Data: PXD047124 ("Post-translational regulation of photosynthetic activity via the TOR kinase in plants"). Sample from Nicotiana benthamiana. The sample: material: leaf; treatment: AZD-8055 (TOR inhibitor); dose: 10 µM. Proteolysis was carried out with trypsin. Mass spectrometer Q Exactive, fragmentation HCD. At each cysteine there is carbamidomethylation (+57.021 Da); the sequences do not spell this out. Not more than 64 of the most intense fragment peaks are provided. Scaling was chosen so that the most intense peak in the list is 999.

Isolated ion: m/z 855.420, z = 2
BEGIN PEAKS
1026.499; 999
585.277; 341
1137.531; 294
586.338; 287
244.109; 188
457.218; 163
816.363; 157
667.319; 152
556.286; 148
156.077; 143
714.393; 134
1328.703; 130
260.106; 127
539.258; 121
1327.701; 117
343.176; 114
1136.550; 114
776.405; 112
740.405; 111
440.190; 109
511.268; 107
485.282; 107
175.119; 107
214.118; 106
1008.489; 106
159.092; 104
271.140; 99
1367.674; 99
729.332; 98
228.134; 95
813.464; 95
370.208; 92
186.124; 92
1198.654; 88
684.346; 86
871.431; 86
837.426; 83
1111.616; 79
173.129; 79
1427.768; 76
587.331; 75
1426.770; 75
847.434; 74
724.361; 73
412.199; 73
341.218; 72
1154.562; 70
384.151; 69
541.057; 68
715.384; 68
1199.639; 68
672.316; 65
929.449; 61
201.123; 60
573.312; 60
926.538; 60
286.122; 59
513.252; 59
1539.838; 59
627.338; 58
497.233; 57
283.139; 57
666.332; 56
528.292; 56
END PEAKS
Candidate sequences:
1) WGVNVQPLSGSPANFH (confident)
PTMs: none | Molecular formula: C78H112N22O22 | Calculated mass: 1708.8322 Da | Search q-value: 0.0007 | Observed mass: 1708.825 Da | Residues the ladder does not order: W1-G2, P12-F15
Ions assigned:
BEGIN PEAKS
1026.499; 999 = y10
585.277; 341 = y5
1137.531; 294 = y11-NH3
586.338; 287 = unknown
244.109; 188 = b2
457.218; 163 = b4
816.363; 157 = y8
667.319; 152 = b6-NH3
556.286; 148 = b5
156.077; 143 = y1
714.393; 134 = unknown
1328.703; 130 = unknown
260.106; 127 = unknown
539.258; 121 = b5-NH3
1327.701; 117 = unknown
343.176; 114 = b3
1136.550; 114 = y11-H2O
776.405; 112 = unknown
740.405; 111 = unknown
440.190; 109 = b4-NH3
511.268; 107 = unknown
485.282; 107 = unknown
175.119; 107 = unknown
214.118; 106 = int VN
1008.489; 106 = y10-H2O
159.092; 104 = W immonium
271.140; 99 = int GVN
1367.674; 99 = y13
729.332; 98 = y7
228.134; 95 = int VQ
813.464; 95 = unknown
370.208; 92 = int GVNV
186.124; 92 = int VN-CO
1198.654; 88 = unknown
684.346; 86 = b6
871.431; 86 = unknown
837.426; 83 = unknown
1111.616; 79 = unknown
173.129; 79 = int LS-CO
1427.768; 76 = unknown
587.331; 75 = unknown
1426.770; 75 = unknown
847.434; 74 = unknown
724.361; 73 = unknown
412.199; 73 = unknown
341.218; 72 = unknown
1154.562; 70 = y11
384.151; 69 = unknown
541.057; 68 = unknown
715.384; 68 = unknown
1199.639; 68 = unknown
672.316; 65 = y6
929.449; 61 = y9
201.123; 60 = int LS
573.312; 60 = unknown
926.538; 60 = unknown
286.122; 59 = unknown
513.252; 59 = unknown
1539.838; 59 = unknown
627.338; 58 = unknown
497.233; 57 = unknown
283.139; 57 = int PAN
666.332; 56 = b6-H2O
528.292; 56 = a5
END PEAKS